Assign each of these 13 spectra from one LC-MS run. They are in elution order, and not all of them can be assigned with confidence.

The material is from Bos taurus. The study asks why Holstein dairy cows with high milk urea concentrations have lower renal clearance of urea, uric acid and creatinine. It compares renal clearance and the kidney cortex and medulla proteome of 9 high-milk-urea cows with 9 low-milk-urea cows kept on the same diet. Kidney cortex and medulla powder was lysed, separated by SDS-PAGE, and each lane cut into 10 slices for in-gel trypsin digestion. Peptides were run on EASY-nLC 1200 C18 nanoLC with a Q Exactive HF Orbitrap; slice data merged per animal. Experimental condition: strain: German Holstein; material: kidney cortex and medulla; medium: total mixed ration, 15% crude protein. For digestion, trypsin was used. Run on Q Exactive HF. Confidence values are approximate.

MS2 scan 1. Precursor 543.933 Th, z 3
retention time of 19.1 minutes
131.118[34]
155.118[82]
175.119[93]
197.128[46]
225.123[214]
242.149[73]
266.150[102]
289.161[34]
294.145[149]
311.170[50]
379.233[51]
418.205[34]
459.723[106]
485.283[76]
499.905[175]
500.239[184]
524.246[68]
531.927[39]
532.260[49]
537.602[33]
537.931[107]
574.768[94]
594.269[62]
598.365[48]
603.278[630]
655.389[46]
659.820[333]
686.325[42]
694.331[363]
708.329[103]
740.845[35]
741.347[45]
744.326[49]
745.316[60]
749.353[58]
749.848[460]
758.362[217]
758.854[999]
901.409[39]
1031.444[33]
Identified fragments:
mz,ion
175.119,y1
459.723,y7^2
524.246,y8^2
574.768,y9^2
603.278,y10^2
659.820,y11^2
758.854,y13^2
225.123,b2
686.325,y5-NH3
901.409,y7-NH3
594.269,y10-H2O^2
749.848,y13-H2O^2
294.145,b3-H2O
197.128,a2
537.931,p-H2O^3
Proposed sequence: LQ(-nh3)SIGTENTEENRR
Estimated probability: 65%
Measured neutral mass: 1628.777 Da

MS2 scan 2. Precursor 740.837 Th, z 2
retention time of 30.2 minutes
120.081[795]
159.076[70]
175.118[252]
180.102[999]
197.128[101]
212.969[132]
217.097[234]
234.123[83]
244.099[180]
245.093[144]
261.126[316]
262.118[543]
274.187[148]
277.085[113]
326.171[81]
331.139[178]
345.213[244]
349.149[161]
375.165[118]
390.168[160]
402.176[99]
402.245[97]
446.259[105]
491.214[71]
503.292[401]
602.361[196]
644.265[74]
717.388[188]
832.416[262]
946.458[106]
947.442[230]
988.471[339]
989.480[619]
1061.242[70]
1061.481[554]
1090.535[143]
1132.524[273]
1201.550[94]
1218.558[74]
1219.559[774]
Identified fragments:
mz,ion
175.118,y1
274.187,y2
402.245,y3
503.292,y4
602.361,y5
717.388,y6
832.416,y7
947.442,y8
1061.481,y9
1132.524,y10
1219.559,y11
262.118,b2
349.149,b3
1201.550,y11-H2O
245.093,b2-NH3
331.139,b3-H2O
402.176,b4-H2O
234.123,a2
159.076,int SA
120.081,F immonium
Proposed sequence: FNSANDDN(deam)VTQVR
Estimated probability: 99%
Calculated mass: 1479.6590 Da; Protein's organism: Bos taurus; Measured neutral mass: 1479.659 Da

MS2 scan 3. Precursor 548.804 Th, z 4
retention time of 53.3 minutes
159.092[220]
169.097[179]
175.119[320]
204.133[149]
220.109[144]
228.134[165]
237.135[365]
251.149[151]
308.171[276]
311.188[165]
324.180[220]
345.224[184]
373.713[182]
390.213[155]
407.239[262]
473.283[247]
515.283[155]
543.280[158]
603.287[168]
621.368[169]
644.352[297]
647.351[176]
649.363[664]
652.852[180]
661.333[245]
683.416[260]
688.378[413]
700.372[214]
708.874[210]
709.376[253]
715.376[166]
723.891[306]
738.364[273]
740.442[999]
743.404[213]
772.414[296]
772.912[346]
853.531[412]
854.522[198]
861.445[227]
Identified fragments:
mz,ion
175.119,y1
345.224,y3
473.283,y4
683.416,y6
740.442,y7
853.531,y8
652.852,y12^2
688.378,y13^2
723.891,y14^2
772.414,y15^2
515.283,y15^3
308.171,b3
407.239,b4
649.363,b6
373.713,b7^2
644.352,y12-NH3^2
715.376,y14-NH3^2
661.333,b13-H2O^2
621.368,a6
169.097,int PA
228.134,int QV
237.135,int HV
251.149,int IH
772.912,y15^2 13C
Proposed sequence: GIHVE(me)VPAAEANHLGPLQVAR
Estimated probability: 85%
Calculated mass: 2191.1862 Da; Measured neutral mass: 2191.187 Da

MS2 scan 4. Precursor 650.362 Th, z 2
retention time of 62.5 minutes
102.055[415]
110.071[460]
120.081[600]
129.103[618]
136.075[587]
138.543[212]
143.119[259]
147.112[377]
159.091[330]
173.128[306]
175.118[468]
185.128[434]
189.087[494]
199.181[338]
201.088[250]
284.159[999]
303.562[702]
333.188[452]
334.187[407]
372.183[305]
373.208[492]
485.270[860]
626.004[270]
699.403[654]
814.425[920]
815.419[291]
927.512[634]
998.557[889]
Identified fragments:
mz,ion
147.112,y1
372.183,y3
485.270,y4
699.403,y6
814.425,y7
927.512,y8
998.557,y9
189.087,b2
373.208,b4
129.103,y1-H2O
284.159,b3-H2O
185.128,int IA
Proposed sequence: TSIAIDTIIN(-nh3)QK
Estimated probability: 55%
Also possible: TSIAIDTIINQ(-nh3)K (prob. 20%)
Same sequence; the site is what is uncertain.
Measured neutral mass: 1298.709 Da

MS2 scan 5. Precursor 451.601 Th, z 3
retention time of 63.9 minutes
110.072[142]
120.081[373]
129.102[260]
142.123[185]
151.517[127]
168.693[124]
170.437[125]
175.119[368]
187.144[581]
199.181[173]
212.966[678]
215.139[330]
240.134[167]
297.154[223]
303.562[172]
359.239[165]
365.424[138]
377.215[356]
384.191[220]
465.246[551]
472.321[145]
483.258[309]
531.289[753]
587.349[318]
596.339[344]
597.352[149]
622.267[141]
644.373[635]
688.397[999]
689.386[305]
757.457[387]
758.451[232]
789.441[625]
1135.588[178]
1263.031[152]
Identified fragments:
mz,ion
175.119,y1
531.289,y4
644.373,y5
757.457,y6
240.134,b3
297.154,b4
384.191,b5
483.258,b6
596.339,b7
465.246,b6-H2O
Proposed sequence: PAAGSVILLENLR
Estimated probability: 99%
Calculated mass: 1351.7823 Da; Measured neutral mass: 1351.781 Da; Peptide ends: one end was not made by the enzyme

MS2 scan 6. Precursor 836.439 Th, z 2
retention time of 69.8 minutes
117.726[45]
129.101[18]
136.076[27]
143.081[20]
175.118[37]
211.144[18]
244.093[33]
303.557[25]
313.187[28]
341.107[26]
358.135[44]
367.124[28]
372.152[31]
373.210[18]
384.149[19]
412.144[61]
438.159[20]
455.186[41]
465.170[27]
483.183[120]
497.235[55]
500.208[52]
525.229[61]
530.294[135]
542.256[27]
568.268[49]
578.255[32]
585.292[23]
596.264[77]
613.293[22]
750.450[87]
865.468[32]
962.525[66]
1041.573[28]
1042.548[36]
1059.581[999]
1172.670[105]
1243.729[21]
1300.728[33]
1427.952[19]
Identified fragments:
mz,ion
175.118,y1
750.450,y6
865.468,y7
962.525,y8
1059.581,y9
530.294,y9^2
1172.670,y10
1300.728,y12
143.081,b2
372.152,b4
500.208,b6
613.293,b7
1041.573,y9-H2O
1042.548,y9-NH3
412.144,b5-NH3
483.183,b6-NH3
596.264,b7-NH3
211.144,int LP
244.093,int N(deam)GA
358.135,int ANN(deam)G
136.076,Y immonium
Proposed sequence: AANN(deam)GALPPDLSYIVR
Estimated probability: 60%
Also possible: AAN(deam)NGALPPDLSYIVR (prob. 40%)
Same sequence; the site is what is uncertain.
Protein's organism: Bos taurus; Measured neutral mass: 1670.863 Da

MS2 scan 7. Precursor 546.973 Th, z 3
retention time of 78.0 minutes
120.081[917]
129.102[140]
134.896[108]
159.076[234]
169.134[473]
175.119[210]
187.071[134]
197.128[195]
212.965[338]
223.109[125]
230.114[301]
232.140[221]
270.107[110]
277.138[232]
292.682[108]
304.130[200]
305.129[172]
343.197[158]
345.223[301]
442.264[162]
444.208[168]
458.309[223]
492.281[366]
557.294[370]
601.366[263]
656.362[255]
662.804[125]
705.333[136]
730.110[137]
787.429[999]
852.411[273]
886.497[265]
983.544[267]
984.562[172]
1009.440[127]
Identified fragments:
mz,ion
175.119,y1
232.140,y2
345.223,y3
458.309,y4
601.366,y5
787.429,y7
886.497,y8
983.544,y9
492.281,y9^2
159.076,b2
230.114,b3
343.197,b4
442.264,b5
557.294,b6
656.362,b7
169.134,int VP-CO
187.071,int GE
197.128,int VP
Proposed sequence: TGAIVDVPVGEE(me)LLGR
Estimated probability: 85%
Calculated mass: 1637.8988 Da; Protein's organism: Bos taurus; Measured neutral mass: 1637.897 Da

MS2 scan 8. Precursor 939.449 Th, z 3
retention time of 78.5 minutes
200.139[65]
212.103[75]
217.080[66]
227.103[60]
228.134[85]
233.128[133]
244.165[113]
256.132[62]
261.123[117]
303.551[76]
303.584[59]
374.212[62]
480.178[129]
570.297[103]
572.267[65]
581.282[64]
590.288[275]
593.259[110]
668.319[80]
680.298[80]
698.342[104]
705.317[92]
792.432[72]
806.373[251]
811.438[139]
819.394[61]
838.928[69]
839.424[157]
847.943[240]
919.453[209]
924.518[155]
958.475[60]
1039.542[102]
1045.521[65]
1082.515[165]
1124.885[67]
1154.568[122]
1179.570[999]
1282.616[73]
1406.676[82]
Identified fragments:
mz,ion
244.165,y2
705.317,y7
806.373,y8
919.453,y9
1082.515,y10
1179.570,y11
590.288,y11^2
200.139,b2
480.178,b4
593.259,b5
819.394,b15^2
581.282,y11-H2O^2
217.080,int TD
228.134,int VQ
233.128,int PY-CO
261.123,int PY
Proposed sequence: AKC(triox)ELSSSVQTDINLPYLTMDASGPK
Estimated probability: 40%
Measured neutral mass: 2815.325 Da

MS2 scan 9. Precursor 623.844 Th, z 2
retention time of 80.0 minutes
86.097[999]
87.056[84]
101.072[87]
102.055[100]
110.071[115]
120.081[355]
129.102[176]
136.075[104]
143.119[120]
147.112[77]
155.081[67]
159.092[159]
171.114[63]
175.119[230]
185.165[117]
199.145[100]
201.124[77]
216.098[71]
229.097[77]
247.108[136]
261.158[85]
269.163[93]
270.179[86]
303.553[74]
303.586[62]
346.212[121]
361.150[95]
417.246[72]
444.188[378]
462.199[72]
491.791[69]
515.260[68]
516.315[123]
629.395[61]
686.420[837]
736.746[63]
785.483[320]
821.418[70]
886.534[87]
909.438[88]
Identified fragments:
mz,ion
175.119,y1
417.246,y3
516.315,y4
629.395,y5
686.420,y6
785.483,y7
886.534,y8
247.108,b2
361.150,b3
462.199,b4
491.791,y9-H2O^2
229.097,b2-H2O
444.188,b4-H2O
143.119,int GL-CO
171.114,int GL
201.124,int TV
216.098,int NT
270.179,int VGL
86.097,L/I immonium
87.056,N immonium
102.055,E immonium
120.081,F immonium
Proposed sequence: (fo)-FANTVGLVIER
Estimated probability: 85%
Calculated mass: 1245.6717 Da; Protein's organism: Bos taurus; Measured neutral mass: 1245.673 Da

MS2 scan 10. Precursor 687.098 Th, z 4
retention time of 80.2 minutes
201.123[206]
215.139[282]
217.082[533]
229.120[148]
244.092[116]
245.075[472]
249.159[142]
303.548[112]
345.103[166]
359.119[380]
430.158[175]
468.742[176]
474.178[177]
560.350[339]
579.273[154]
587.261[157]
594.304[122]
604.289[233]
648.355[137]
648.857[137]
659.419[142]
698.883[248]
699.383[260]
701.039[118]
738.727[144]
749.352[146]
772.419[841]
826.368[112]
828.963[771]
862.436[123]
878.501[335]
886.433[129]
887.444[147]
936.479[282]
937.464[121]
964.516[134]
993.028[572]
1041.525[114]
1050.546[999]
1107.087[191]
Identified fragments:
mz,ion
560.350,y5
659.419,y6
648.355,y11^2
698.883,y12^2
772.419,y13^2
828.963,y14^2
878.501,y15^2
964.516,y17^2
993.028,y18^2
1050.546,y19^2
1107.087,y20^2
245.075,b2
359.119,b3
430.158,b4
1041.525,y19-H2O^2
217.082,a2
201.123,int LS
215.139,int TL
229.120,int LD
244.092,int EN
345.103,int DGGD
648.857,y11^2 13C
699.383,y12^2 13C
Proposed sequence: DENATLDGGDVLFTGREFFVGLSKR with an M+2 precursor
Estimated probability: 99%
Calculated mass: 2742.3613 Da; Protein's organism: Bos taurus; Measured neutral mass: 2744.363 Da (M+2 peak)

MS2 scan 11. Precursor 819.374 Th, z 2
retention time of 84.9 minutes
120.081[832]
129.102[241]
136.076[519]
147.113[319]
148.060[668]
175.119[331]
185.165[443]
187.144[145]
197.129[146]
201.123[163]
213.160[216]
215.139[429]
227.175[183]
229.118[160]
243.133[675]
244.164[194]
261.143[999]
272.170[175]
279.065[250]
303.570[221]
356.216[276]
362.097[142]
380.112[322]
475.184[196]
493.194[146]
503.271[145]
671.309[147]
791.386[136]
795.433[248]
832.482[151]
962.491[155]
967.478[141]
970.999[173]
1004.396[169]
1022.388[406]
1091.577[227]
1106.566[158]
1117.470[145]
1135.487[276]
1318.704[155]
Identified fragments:
mz,ion
148.060,y1
261.143,y2
503.271,y4
279.065,b2
380.112,b3
493.194,b4
1022.388,b9
1135.487,b10
243.133,y2-H2O
362.097,b3-H2O
475.184,b4-H2O
1004.396,b9-H2O
1117.470,b10-H2O
187.144,int TL-CO
197.129,int TL-H2O
201.123,int DL-CO
215.139,int TL
227.175,int LI
229.118,int DL
356.216,int ILE
Proposed sequence: DM(diox)TLEGDDLILEIE
Estimated probability: 90%
Calculated mass: 1636.7389 Da; Protein's organism: Bos taurus; Measured neutral mass: 1636.733 Da

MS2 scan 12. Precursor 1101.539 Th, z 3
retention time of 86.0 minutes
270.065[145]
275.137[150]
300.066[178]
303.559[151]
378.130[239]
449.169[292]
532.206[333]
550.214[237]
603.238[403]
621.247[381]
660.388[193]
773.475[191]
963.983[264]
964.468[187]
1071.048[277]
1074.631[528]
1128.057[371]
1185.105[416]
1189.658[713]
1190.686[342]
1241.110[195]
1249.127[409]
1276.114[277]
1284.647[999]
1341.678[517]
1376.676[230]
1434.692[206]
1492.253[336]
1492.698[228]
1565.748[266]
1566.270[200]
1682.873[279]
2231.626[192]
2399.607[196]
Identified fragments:
mz,ion
660.388,y5
773.475,y6
1074.631,y9
1189.658,y10
1682.873,y14
963.983,y16^2
1071.048,y18^2
1185.105,y20^2
1341.678,y23^2
1434.692,y25^2
1492.253,y26^2
1565.748,y27^2
550.214,b5
621.247,b6
1376.676,b13
1241.110,y21-NH3^2
1276.114,y22-H2O^2
532.206,b5-H2O
603.238,b6-H2O
378.130,int FDD
449.169,int AFDD
Proposed sequence: TAFDDAIAELDTLN(deam)EDSYKDSTLIMQLLR
Estimated probability: 55%
Also possible: TAFDDAIAELDTLNEDSYKDSTLIMQLLR with an M+1 precursor (prob. 10%)
A deamidated peptide is hard to tell from a heavier isotope of the unmodified one.
Measured neutral mass: 3301.595 Da

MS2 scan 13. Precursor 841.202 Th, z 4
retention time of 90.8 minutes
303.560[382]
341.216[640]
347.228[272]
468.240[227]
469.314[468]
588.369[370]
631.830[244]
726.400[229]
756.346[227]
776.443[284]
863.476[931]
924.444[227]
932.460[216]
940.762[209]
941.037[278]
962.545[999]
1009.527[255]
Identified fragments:
mz,ion
347.228,y3
588.369,y6
776.443,y8
863.476,y9
962.545,y10
341.216,b3
Proposed sequence: NILIATGSEVTPFPGITIDEDTIVSSTGALSLK with an M+2 precursor
Estimated probability: 60%
Measured neutral mass: 3360.779 Da (M+2 peak)